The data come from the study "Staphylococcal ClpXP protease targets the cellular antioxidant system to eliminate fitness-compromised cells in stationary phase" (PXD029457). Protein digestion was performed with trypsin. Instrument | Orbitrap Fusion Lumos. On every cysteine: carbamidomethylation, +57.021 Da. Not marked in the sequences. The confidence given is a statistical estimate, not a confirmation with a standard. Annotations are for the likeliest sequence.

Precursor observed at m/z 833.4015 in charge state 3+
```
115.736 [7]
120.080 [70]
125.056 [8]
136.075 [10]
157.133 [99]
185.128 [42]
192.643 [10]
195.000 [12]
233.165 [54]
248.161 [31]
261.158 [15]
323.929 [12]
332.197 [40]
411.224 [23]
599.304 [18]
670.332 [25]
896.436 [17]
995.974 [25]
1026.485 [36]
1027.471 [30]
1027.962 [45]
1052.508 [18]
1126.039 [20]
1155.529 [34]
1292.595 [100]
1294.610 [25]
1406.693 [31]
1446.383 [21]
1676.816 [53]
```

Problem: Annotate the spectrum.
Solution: 248.161: y2, 411.224: y3, 599.304: y5, 670.332: y6, 1026.485: y9, 1155.529: y10, 1292.595: y11, 1676.816: y15, 896.436: y16 2+, 1027.471: y18 2+, 185.128: b2, 332.197: b3, 1126.039: b20 2+, 157.133: a2, 233.165: int IF-CO, 261.158: int IF, 120.080: F immonium, 136.075: Y immonium

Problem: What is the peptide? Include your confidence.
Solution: AIFLDM[Oxidation]DGTILHENNQASTYTK
Confidence: 99%
Other possibilities: none